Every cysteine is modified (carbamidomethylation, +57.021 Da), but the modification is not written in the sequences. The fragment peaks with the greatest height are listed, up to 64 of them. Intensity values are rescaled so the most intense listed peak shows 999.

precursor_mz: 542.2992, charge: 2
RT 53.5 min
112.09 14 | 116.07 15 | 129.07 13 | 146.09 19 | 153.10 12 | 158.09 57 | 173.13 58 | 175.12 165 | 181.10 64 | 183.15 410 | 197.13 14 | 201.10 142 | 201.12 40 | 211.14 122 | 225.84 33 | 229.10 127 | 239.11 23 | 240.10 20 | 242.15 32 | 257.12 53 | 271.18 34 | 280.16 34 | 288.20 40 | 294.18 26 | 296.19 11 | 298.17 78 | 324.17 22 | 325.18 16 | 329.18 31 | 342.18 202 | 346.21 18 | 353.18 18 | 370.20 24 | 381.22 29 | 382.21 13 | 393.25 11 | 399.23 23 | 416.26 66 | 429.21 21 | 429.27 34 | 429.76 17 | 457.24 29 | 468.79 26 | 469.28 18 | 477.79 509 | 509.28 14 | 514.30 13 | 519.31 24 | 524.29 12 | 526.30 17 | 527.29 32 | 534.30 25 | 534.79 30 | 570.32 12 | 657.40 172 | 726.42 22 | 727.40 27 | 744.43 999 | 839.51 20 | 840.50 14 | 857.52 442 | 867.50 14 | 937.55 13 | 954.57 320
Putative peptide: unknown

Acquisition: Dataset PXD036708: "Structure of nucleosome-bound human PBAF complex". The sample was sourced from Homo sapiens. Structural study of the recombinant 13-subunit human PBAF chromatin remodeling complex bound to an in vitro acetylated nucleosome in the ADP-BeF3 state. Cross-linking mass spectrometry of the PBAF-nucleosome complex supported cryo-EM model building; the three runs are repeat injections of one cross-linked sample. Experimental condition: strain: Expi293F; material: purified recombinant PBAF complex bound to acetylated nucleosome; treatment: DSS cross-linking with ADP-BeF3. The digest was prepared with trypsin. The instrument in this experiment was Q Exactive; ions were fragmented by HCD.